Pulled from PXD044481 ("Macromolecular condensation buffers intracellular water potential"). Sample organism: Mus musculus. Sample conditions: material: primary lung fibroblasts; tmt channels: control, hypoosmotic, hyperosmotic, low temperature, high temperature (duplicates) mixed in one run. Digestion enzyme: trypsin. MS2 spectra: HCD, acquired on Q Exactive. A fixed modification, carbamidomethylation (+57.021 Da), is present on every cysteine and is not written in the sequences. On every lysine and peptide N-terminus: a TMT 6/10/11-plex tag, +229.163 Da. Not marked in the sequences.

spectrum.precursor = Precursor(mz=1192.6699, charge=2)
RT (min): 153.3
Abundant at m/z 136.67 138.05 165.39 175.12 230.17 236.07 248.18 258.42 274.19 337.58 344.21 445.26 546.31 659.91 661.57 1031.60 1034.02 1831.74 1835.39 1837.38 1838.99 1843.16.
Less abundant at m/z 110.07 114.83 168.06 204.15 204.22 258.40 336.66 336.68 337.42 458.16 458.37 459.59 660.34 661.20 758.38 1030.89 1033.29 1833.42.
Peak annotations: 175.12 y1, 274.19 y2, 344.21 b1, 445.26 b2, 546.31 b3, 758.38 b5, 230.17 whole tag
Assignment: NTTPDELLSAVLTAVLQDVR
Posterior probability: 0.90
PTMs: only the fixed ones
Monoisotopic mass: 2383.3161 Da
Precursor mass error: +3.8 ppm
Cleavages seen: 6 of 19
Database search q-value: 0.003
From protein: 3-ketoacyl-CoA thiolase A, peroxisomal (Acaa1a, Q921H8)
Protein positions: 58-77